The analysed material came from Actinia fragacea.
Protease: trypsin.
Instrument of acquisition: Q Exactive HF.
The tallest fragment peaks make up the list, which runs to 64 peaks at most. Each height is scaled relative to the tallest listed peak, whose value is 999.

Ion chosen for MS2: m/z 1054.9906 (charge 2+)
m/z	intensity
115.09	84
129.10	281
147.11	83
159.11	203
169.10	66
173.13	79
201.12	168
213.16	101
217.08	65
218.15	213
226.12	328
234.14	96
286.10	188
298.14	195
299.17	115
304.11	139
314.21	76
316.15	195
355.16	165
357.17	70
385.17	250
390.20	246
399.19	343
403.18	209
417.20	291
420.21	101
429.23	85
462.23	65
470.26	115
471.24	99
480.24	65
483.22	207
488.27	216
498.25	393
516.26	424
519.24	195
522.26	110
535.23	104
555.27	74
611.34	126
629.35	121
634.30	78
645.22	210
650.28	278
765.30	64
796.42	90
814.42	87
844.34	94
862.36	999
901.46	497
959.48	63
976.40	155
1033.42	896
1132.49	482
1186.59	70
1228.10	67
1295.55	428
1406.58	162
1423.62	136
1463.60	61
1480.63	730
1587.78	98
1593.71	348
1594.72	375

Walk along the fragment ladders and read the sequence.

The precursor's neutral mass is 2107.967 Da, given m/z 1054.9906 and charge 2+.

Stepping through the y ions from the C-terminus, beginning from water plus a proton (19.018):
y1 147.11: +128.09 = K
y2 218.15: +71.04 = A
y4 390.20: +172.05 = tentatively D + G, order unknown
y5 519.24: +129.04 = E
y6 650.28: +131.04 = M
y7 765.30: +115.02 = D
y8 862.36: +97.06 = P
y9 976.40: +114.04 = N
y10 1033.42: +57.02 = G
y11 1132.49: +99.07 = V
y12 1295.55: +163.06 = Y
y13 1423.62: +128.07 = Q
y14 1480.63: +57.01 = G
y15 1593.71: +113.08 = L/I
Subtract the last y ion from the whole peptide (MH+): 515.26 = a stretch of undetermined residues

b series, N-terminal end first, starting from the mass of a proton (1.007):
b2 201.12: +200.11 = tentatively L/I + S, or T + V, order unknown
b3 316.15: +115.03 = D
b4 417.20: +101.05 = T
b5 516.26: +99.06 = V
b6 629.35: +113.09 = L/I
b8 814.42: +185.07 = tentatively A + N, or G + Q, order unknown

Putting the steps together: <gap 200.11>DTVLGQYVGNPDME<gap 172.05>AK. This is not a full sequence. Each L may be isoleucine.

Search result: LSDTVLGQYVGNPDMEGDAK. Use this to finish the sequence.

LS accounts for the 200.11 gap (calc. 200.116).
GD accounts for the 172.05 gap (calc. 172.048).
Peptide mass: 2107.973 Da (calculated).

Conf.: very high
Matched peaks: {"147.11": "y1", "218.15": "y2", "390.20": "y4", "519.24": "y5", "650.28": "y6", "765.30": "y7", "862.36": "y8", "976.40": "y9", "1033.42": "y10", "1132.49": "y11", "1295.55": "y12", "1423.62": "y13", "1480.63": "y14", "1593.71": "y15", "201.12": "b2", "316.15": "b3", "417.20": "b4", "516.26": "b5", "629.35": "b6", "814.42": "b8", "129.10": "y1-18", "844.34": "y8-18", "1406.58": "y13-17", "1463.60": "y14-17", "298.14": "b3-18", "399.19": "b4-18", "498.25": "b5-18", "611.34": "b6-18", "796.42": "b8-18", "959.48": "b9-18", "173.13": "a2", "488.27": "a5", "213.16": "internal VL", "217.08": "internal DT", "286.10": "internal SDT-18", "299.17": "internal LGQ", "304.11": "internal SDT", "314.21": "internal TVL", "403.18": "internal SDTV", "429.23": "internal DTVL", "462.23": "internal LGQY", "645.22": "internal PDMEGD", "1594.72": "y15 M+1"}